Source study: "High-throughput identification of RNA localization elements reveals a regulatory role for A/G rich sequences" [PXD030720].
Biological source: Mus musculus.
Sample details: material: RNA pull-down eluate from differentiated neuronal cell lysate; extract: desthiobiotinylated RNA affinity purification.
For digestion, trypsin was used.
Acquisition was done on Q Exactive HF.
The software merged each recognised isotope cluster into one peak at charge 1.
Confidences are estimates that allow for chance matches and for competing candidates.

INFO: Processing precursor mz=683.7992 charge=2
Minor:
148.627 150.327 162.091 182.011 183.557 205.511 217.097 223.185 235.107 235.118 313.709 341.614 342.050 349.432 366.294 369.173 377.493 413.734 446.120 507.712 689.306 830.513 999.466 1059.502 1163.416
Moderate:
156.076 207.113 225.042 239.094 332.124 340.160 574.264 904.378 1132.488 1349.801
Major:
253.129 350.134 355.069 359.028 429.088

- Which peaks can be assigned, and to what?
  156.08 -> y1 | 253.13 -> y2 | 340.16 -> y3 | 574.26 -> y5 | 904.38 -> y8 | 1132.49 -> y10 | 235.11 -> b2 | 350.13 -> b3 | 235.12 -> y2-H2O | 217.10 -> b2-H2O | 332.12 -> b3-H2O | 207.11 -> a2

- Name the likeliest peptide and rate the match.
  FSDLTDNFSSPH
Probability correct: 99%

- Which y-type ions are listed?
  y1, y2, y3, y5, y8 and y10.

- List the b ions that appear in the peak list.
  b2 and b3.

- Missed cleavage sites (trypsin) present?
  Count: 0.